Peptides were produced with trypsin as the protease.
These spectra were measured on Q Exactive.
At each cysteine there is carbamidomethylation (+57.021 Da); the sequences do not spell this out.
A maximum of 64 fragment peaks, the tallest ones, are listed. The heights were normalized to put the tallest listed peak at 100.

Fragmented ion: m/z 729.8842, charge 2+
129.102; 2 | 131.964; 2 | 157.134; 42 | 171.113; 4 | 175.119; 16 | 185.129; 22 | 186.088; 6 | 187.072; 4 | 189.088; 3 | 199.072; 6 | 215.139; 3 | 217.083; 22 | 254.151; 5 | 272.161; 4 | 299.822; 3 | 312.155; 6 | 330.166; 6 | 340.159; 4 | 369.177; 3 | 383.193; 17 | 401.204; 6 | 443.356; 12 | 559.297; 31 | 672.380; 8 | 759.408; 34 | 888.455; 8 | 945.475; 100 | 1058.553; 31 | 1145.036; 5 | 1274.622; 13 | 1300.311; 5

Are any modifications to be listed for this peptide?
No, nothing to report.

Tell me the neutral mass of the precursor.
1457.754 Da, which is the difference m/z − 1.00728 multiplied by 2.

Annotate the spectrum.
a2 157.134, int(IG) 171.113, y1 175.119, b2 185.129, int(GGA) 186.088, int(GE) 187.072, int(SE-CO) 189.088, int(SE-H2O) 199.072, int(SE) 217.083, b3-H2O 254.151, b3 272.161, int(ISE-H2O) 312.155, int(ISE) 330.166, b4-H2O 383.193, b4 401.204, y6 559.297, y7 672.380, y8 759.408, y9 888.455, y10 945.475, y11 1058.553, y13 1274.622

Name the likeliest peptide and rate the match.
AISEIGESLGGAAQR (very strong)

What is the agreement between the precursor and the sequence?
Using the theoretical m/z of 729.8810, one obtains an error of +4.4 ppm.

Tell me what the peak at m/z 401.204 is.
Ion b4 is the peak at m/z 401.204: the first 4 residues (AISE), charge 1+.